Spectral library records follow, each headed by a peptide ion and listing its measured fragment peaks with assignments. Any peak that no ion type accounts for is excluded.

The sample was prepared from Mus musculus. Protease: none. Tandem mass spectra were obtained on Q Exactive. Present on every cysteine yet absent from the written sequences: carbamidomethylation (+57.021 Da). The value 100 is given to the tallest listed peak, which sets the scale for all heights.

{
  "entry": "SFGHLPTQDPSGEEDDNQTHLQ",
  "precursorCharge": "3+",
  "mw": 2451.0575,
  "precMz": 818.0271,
  "masses": [101.071, 102.055, 110.071, 120.081, 130.050, 147.076, 157.097, 185.091, 187.071, 207.112, 239.114, 244.092, 251.149, 260.160, 308.171, 371.155, 397.218, 401.192, 429.187, 442.191, 498.266, 500.195, 514.277, 542.270, 615.220, 740.368, 850.407, 855.392, 868.424, 953.386, 965.447, 970.417, 983.453, 1081.450, 1082.431, 1099.461, 1149.533, 1167.539, 1228.494, 1285.523, 1353.586, 1354.534, 1372.562, 1451.586, 1469.604],
  "heights": [6, 7, 18, 6, 6, 13, 8, 13, 9, 20, 6, 5, 9, 10, 7, 22, 23, 10, 31, 16, 19, 6, 28, 96, 9, 27, 10, 21, 20, 12, 8, 41, 100, 9, 10, 32, 8, 9, 8, 17, 10, 6, 13, 27, 89],
  "label": ["immonium Q", "immonium E", "immonium H", "immonium F", "y1-NH3", "y1", "int. PS-CO", "int. PS", "int. GE", "a2", "int. TH", "int. QD", "int. HL", "y2", "int. GHL", "int. PSGE", "y3", "a4", "b4", "int. PTQD", "y4", "int. PSGEE", "a5", "b5", "int. PSGEED", "b7", "b8-H2O", "y7", "b8", "y8-NH3", "b9-H2O", "y8", "b9", "y9-H2O", "y9-NH3", "y9", "b11-H2O", "b11", "y10", "y11", "b13", "y12-H2O", "y12", "y13-H2O", "y13"]
}
Conf.: confident, 99%

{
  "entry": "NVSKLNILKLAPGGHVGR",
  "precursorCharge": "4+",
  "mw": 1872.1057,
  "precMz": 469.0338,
  "masses": [110.071, 186.123, 214.118, 232.139, 331.208, 341.217, 525.290, 582.309, 656.370, 679.362, 750.396, 769.453, 863.482, 991.569, 1331.787, 1444.867, 1659.996, 1873.109],
  "heights": [15, 40, 7, 5, 10, 5, 6, 12, 5, 100, 29, 4, 15, 19, 9, 13, 42, 35],
  "label": ["immonium H", "a2", "b2", "y2", "y3", "int. LNI", "y5", "y6", "b6", "y7", "y8", "b7", "y9", "y10", "y13", "y14", "y16", "prec"]
}
Conf.: confident, 99%